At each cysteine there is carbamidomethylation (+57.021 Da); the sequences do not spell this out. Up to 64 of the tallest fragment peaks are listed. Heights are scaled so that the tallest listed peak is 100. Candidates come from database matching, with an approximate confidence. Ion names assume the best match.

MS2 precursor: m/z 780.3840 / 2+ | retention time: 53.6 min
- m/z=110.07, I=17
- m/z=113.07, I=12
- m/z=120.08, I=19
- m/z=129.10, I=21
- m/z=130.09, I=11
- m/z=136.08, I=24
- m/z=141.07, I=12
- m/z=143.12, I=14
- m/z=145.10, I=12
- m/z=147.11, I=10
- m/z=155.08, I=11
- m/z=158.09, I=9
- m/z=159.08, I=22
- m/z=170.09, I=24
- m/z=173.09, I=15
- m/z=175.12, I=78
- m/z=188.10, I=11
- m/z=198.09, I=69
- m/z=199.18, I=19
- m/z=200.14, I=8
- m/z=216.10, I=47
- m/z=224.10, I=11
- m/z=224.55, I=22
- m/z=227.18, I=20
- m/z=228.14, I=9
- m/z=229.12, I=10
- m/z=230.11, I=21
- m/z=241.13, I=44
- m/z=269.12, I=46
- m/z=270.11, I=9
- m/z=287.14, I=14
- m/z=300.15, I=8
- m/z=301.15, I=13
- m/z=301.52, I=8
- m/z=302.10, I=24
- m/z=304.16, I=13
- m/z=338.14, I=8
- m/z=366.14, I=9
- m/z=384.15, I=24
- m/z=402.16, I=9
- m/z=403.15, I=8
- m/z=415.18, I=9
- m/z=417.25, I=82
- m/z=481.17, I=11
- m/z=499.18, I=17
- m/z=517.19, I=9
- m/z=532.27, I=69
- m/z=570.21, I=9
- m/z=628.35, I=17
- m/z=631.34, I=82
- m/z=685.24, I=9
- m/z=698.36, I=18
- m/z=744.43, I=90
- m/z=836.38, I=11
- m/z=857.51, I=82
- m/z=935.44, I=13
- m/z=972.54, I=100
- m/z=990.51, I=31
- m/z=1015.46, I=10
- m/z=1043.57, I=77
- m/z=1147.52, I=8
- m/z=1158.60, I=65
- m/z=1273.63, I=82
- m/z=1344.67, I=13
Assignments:
mz,ion
175.12,y1 +R
304.16,y2 +E
417.25,y3 +L
532.27,y4 +D
631.34,y5 +V
744.43,y6 +L
857.51,y7 +L
972.54,y8 +D
1043.57,y9 +A
1158.60,y10 +D
1273.63,y11 +D
1344.67,y12 +A
216.10,b3 +GGT
287.14,b4 +A
402.16,b5 +D
517.19,b6 +D
158.09,y1-NH3
198.09,b3-H2O
269.12,b4-H2O
384.15,b5-H2O
499.18,b6-H2O
570.21,b7-H2O
685.24,b8-H2O
188.10,a3
141.07,internal GT-H2O
145.10,internal TA-CO
155.08,internal TA-H2O
159.08,internal GT
173.09,internal TA
199.18,internal LL-CO
227.18,internal LL
229.12,internal DL
230.11,internal GTA
300.15,internal ADL
302.10,internal ADD
415.18,internal DADL
Possible peptides:
1. GGTADDADLLVDLER, probability 0.99
PTMs: none | Molecular formula: C64H106N18O27 | Mass error: +3.8 ppm | Share of listed intensity explained: 75% | Cleavages seen: 12 of 14 | Precursor neutral mass: 1558.753 Da | Order taken from the database: G1-T3

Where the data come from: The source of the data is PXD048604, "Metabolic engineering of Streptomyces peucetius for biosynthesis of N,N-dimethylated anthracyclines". Sample species: Streptomyces peucetius subsp. caesius. Proteins were cut into peptides with trypsin. Measured on Q Exactive HF (HCD).